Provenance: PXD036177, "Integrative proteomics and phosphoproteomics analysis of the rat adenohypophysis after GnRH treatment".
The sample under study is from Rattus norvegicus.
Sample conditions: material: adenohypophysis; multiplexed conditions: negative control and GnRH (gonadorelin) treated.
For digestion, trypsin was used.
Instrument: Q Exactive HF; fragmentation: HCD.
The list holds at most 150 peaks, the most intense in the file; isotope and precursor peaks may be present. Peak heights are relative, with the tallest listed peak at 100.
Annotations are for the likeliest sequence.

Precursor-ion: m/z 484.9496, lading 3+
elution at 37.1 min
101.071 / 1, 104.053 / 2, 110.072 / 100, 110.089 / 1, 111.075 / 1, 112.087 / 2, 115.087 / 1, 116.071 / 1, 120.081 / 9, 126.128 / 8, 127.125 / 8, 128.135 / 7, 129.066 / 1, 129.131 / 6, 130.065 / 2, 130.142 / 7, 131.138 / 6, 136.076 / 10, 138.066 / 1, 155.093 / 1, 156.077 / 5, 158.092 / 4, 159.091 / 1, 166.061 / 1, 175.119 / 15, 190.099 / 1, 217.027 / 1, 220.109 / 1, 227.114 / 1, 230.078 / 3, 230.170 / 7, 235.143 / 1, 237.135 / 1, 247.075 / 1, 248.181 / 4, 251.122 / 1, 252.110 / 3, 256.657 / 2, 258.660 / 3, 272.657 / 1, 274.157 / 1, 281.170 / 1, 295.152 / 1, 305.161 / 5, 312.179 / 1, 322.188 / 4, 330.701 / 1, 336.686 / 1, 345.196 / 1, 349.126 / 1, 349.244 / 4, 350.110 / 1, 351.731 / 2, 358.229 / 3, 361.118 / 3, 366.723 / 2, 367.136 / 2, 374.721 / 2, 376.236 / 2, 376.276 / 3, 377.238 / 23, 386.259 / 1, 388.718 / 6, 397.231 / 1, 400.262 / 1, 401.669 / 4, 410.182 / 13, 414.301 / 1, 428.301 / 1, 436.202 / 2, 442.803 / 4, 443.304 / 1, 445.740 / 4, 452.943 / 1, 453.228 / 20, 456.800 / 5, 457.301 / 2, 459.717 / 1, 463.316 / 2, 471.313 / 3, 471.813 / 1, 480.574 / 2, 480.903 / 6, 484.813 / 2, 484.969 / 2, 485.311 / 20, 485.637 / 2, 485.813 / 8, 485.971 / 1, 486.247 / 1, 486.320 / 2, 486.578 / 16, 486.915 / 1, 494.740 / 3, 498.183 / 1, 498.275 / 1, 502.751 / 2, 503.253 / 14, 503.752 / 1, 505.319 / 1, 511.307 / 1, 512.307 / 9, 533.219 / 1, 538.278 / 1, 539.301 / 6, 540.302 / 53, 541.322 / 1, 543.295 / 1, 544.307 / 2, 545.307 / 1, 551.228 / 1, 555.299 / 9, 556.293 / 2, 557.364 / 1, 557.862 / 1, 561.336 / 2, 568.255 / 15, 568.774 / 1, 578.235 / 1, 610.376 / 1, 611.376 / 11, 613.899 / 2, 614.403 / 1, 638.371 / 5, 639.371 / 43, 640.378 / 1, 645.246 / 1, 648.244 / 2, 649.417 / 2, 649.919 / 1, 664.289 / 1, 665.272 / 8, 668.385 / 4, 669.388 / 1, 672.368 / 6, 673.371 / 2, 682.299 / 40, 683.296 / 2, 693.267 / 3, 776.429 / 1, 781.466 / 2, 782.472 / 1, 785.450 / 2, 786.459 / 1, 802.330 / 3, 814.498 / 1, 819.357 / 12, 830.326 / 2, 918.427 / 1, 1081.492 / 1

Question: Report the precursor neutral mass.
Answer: 1451.827 Da, found by subtracting 1.00728 from the m/z and multiplying the difference by 3.

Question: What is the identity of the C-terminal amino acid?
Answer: R, that is, arginine.

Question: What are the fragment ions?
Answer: 175.119 -> y1, 312.179 -> y2, 498.275 -> y4, 555.299 -> y5, 668.385 -> y6, 781.466 -> y7, 358.229 -> b1, 544.307 -> b2, 672.368 -> b3, 785.450 -> b4, 158.092 -> y1-NH3, 295.152 -> y2-NH3, 538.278 -> y5-NH3, 539.301 -> y9-H2O 2+, 101.071 -> immonium Q, 110.072 -> immonium H, 112.087 -> immonium R-NH3, 159.091 -> immonium W, 230.170 -> tag ion, 126.128 -> reporter ion, 127.125 -> reporter ion, 128.135 -> reporter ion, 129.131 -> reporter ion, 130.142 -> reporter ion, 131.138 -> reporter ion, 111.075 -> immonium H M+1, 545.307 -> b2 M+1, 669.388 -> y6 M+1, 673.371 -> b3 M+1, 782.472 -> y7 M+1, 786.459 -> b4 M+1

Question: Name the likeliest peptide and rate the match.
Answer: [+229.1629]-QWQLLGSVHR (99%)

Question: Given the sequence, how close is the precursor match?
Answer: Calculated m/z 484.9473 implies an error of +4.8 ppm.

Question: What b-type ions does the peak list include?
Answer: b1, b2, b3 and b4.

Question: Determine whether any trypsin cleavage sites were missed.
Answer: No missed sites.